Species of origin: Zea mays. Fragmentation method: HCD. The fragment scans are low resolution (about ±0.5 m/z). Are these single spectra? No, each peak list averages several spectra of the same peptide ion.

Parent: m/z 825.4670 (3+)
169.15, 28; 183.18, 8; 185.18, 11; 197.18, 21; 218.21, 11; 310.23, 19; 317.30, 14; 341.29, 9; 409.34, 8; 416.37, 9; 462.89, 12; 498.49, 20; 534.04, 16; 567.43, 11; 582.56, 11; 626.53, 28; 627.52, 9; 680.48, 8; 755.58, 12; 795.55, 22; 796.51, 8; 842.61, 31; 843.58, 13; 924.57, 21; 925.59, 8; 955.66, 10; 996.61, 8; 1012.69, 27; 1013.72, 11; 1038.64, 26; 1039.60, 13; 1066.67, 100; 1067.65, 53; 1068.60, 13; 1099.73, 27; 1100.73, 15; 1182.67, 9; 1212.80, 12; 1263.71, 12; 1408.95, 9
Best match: RLAPELDEAAPVLSGLSEPIVVAK
Confidence in the match: 0.99
PTMs: none
Elemental formula: C111H188N28O35
Share of listed intensity explained: 72%
Cleavages seen: 18 of 23
Order not fixed by the main ion series: R1-A3, P4-E5, P19-I20, A23-K24
Peak labels: 218.21 -> y2+, 317.30 -> y3+, 416.37 -> y4+, 626.53 -> y6+, 755.58 -> y7+, 842.61 -> y8+, 955.66 -> y9+, 1012.69 -> y10+, 1099.73 -> y11+, 1212.80 -> y12+, 1408.95 -> y14+, 341.29 -> b3+, 567.43 -> b5+, 680.48 -> b6+, 795.55 -> b7+, 924.57 -> b8+, 462.89 -> b8++, 498.49 -> b9++, 1066.67 -> b10+, 534.04 -> b10++, 582.56 -> b11++, 1038.64 -> a10+, 627.52 -> y6+ iso1, 796.51 -> b7+ iso1, 843.58 -> y8+ iso1, 925.59 -> b8+ iso1, 1013.72 -> y10+ iso1, 1100.73 -> y11+ iso1